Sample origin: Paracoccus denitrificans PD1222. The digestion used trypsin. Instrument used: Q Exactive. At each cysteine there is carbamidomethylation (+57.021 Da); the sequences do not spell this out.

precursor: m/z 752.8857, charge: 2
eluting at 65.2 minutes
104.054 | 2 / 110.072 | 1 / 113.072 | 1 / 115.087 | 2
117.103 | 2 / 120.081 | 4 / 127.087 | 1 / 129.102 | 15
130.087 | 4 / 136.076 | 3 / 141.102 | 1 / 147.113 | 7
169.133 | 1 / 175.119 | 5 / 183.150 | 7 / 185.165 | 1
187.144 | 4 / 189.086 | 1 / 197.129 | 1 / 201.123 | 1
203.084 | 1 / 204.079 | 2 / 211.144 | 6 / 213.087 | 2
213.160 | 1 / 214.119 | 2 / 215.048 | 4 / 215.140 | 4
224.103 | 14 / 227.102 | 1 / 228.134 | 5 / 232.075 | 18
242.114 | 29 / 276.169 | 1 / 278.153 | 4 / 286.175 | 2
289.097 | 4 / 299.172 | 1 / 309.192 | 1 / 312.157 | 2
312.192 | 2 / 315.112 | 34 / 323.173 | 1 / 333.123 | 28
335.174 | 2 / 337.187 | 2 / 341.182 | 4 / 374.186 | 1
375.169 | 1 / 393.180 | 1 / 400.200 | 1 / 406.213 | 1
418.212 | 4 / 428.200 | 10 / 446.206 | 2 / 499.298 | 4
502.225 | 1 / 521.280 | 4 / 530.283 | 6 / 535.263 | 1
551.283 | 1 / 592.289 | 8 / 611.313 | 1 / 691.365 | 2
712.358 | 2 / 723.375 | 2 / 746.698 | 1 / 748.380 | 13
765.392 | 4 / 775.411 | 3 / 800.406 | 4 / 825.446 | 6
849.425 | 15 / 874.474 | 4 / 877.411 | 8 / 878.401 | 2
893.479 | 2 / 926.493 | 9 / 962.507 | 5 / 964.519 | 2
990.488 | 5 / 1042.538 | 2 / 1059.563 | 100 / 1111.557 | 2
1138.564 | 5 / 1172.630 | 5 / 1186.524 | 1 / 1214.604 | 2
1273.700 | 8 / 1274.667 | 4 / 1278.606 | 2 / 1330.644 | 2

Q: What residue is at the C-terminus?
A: Arginine, i.e. R.

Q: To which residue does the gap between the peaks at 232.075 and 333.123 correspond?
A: A difference of 101.048 is observed; it matches threonine (T), residue mass 101.048.

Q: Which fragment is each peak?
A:
175.119: y1 +R
276.169: y2 +T
535.263: y4 +CV
592.289: y5 +G
691.365: y6 +V
748.380: y7 +G
849.425: y8 +T
962.507: y9 +L
1059.563: y10 +P
530.283: y10^2
1172.630: y11 +L
1273.700: y12 +T
232.075: b2 +AC
333.123: b3 +T
446.206: b4 +L
1330.644: b13
1042.538: y10-NH3
521.280: y10-H2O^2
315.112: b3-H2O
428.200: b4-H2O
204.079: a2
418.212: a4
183.150: internal LP-CO
187.144: internal TL-CO
197.129: internal TL-H2O
201.123: internal VT
211.144: internal LP
214.119: internal GVG
215.140: internal TL
312.192: internal TLP
375.169: internal CTL

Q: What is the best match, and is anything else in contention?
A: ACTLPLTGVGCVTR, 0.99
Probable co-eluting peptide: SEERPLLTPDKIDENIAGMK (3+), giving y1 147.113, y2 278.153, y3 335.174, y4 406.213, b4 502.225, b6 712.358, b7 825.446, y8 877.411, b8 926.493, y9 990.488